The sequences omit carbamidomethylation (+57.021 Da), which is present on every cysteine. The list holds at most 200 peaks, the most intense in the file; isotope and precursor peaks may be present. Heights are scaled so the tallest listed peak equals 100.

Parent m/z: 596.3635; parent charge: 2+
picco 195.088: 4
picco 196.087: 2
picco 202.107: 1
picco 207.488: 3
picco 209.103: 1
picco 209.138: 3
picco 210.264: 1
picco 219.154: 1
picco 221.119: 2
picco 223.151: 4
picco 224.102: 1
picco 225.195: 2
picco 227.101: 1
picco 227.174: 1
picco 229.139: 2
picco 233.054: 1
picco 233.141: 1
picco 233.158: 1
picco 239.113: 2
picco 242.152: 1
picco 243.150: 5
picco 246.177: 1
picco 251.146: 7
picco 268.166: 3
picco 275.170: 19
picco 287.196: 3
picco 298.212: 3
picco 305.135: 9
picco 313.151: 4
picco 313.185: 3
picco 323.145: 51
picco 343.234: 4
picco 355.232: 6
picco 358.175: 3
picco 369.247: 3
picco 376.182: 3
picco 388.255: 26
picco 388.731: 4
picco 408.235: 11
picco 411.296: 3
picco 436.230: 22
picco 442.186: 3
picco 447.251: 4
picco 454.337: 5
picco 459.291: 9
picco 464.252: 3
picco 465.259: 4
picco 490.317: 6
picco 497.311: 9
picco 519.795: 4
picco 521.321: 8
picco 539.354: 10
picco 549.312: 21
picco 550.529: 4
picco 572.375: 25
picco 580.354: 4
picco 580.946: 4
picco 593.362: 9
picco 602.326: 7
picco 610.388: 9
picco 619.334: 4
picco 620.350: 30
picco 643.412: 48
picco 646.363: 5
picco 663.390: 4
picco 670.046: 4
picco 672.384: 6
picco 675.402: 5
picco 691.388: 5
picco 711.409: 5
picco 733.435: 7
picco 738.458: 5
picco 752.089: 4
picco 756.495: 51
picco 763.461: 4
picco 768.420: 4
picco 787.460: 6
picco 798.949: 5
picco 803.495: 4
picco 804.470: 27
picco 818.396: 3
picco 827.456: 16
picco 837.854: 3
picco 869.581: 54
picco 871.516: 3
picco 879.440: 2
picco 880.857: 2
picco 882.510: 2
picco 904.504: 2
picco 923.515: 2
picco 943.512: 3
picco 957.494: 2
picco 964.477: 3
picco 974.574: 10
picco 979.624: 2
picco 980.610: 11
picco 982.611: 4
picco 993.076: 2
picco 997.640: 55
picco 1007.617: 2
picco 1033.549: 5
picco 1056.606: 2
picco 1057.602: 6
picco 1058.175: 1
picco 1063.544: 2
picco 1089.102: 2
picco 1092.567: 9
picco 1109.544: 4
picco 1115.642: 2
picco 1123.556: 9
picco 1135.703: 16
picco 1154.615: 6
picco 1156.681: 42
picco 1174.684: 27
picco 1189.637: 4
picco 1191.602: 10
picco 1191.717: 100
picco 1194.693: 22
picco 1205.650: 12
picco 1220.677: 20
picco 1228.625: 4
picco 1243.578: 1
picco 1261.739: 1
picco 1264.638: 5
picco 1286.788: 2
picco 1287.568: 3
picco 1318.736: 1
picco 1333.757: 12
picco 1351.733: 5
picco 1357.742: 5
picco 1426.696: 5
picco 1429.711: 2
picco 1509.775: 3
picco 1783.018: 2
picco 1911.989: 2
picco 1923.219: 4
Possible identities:
1) GHQLLALAIGAK (99%)
Modifications: none | Chemical formula: C54H94N16O14 | Theoretical neutral mass: 1190.7135 Da | Mass error: -0.9 ppm | Bond coverage: 9 of 11 | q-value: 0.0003 | Observed mass: 1190.712 Da
Annotated peaks: 195.088 is b2, 227.174 is LL internal, 275.170 is y3, 298.212 is LLA internal, 305.135 is b3-H2O, 313.185 is AIGA internal, 323.145 is b3, 355.232 is QLL internal, 369.247 is LALA internal, 388.255 is y4, 408.235 is a4, 411.296 is LLAL internal, 436.230 is b4, 459.291 is y5, 521.321 is a5, 549.312 is b5, 572.375 is y6, 620.350 is b6, 643.412 is y7, 733.435 is b7, 756.495 is y8, 804.470 is b8, 869.581 is y9, 974.574 is b10, 980.610 is y10-NH3, 997.640 is y10, 1191.717 is p

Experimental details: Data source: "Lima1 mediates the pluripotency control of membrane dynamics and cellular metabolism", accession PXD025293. Organism of origin: Mus musculus. Proteins were cut into peptides with trypsin. These spectra were measured on timsTOF Pro. Processing: isotope clusters collapsed and converted to charge 1; other peaks left as measured.